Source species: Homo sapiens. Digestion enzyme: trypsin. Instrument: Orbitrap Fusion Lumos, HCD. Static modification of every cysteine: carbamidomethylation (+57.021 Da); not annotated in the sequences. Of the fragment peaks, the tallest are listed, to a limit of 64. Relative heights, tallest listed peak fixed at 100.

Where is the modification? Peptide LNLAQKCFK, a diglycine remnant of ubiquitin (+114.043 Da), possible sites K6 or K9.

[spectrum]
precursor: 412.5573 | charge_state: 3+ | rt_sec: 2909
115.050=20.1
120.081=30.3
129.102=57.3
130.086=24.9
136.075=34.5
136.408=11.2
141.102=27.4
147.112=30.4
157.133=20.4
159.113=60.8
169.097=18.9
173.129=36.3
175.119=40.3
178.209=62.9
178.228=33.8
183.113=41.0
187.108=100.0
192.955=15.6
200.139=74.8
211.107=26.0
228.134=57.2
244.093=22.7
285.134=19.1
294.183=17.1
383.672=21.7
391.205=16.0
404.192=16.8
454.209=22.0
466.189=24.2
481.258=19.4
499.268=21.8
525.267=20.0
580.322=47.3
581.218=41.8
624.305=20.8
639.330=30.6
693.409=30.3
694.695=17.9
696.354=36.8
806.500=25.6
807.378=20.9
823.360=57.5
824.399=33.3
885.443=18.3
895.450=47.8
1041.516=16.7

The modification is placed on K6, which gives LNLAQK[GG]CFK. The site that agrees with y1+ at 147.112, y2+ at 294.183 and y3+ at 454.209 is K6 and not K9.

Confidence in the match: high
Fragment matches:
147.112 y1+
294.183 y2+
454.209 y3+
696.354 y4+
824.399 y5+
895.450 y6+
228.134 b2+
129.102 y1-H2O+
130.086 y1-NH3+
807.378 y5-NH3+
404.192 y5-NH3++
211.107 b2-NH3+
200.139 a2+
120.081 immonium F